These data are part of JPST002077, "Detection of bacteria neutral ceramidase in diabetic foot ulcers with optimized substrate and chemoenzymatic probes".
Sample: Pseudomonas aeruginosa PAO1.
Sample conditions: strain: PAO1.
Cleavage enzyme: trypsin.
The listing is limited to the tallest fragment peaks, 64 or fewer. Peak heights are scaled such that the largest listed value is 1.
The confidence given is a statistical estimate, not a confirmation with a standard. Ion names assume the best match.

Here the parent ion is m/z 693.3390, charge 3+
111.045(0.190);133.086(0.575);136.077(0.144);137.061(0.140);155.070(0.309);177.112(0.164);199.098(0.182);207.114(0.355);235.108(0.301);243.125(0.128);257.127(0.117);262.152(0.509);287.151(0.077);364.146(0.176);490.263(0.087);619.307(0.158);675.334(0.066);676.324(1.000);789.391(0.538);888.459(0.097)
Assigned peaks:
262.152,y2
490.263,y4
619.307,y5
676.324,y6
235.108,b2
364.146,b3
207.114,a2
257.127,internal AGQ
136.077,Imm-Y
Matches:
1. AYEIAGQAQEEVLGELDSR (prob. 0.90)
Mods: none; Elemental formula: C88H140N24O34; Calculated monoisotopic mass: 2076.9964 Da; Explained intensity: 54%; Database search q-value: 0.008; Source protein: Neutral ceramidase (PA0845, Q9I596); Protein positions: 304-322; Protein's organism: Pseudomonas aeruginosa